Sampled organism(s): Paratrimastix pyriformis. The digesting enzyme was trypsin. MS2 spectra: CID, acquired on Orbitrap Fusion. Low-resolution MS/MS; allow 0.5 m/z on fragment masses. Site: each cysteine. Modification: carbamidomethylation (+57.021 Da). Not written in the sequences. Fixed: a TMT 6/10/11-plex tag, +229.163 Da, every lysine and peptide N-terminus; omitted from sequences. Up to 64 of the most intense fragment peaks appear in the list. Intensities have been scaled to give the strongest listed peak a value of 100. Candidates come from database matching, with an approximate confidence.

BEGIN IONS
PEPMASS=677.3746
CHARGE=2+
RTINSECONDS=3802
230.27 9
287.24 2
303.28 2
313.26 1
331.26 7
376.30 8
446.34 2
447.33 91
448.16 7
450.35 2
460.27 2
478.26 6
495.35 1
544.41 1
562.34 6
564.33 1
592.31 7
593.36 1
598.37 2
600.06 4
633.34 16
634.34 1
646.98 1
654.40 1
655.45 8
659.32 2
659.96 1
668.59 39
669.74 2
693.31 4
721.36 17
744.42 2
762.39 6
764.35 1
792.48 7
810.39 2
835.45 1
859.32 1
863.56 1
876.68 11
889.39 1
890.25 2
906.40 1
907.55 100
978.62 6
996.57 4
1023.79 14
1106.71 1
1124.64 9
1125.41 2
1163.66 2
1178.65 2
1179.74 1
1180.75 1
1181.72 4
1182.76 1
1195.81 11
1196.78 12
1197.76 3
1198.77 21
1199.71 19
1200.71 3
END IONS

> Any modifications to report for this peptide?
No modification to report.

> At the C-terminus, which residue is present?
K (lysine).

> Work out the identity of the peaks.
376.30 y1 | 447.33 y2 | 562.34 y3 | 633.34 y4 | 762.39 y5 | 331.26 b1 | 478.26 b2 | 592.31 b3 | 721.36 b4 | 792.48 b5 | 907.55 b6 | 978.62 b7 | 303.28 a1 | 450.35 a2 | 693.31 a4 | 668.59 precursor-H2O++ | 448.16 y2 isotope | 593.36 b3 isotope | 634.34 y4 isotope

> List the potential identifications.
TFNEADAK 99%

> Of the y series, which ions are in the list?
y1, y2, y3, y4 and y5.

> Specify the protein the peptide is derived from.
DNA ligase (PAPYR_9787, A0ABQ8U7K5), residues 255 to 262.

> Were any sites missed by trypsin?
No missed sites.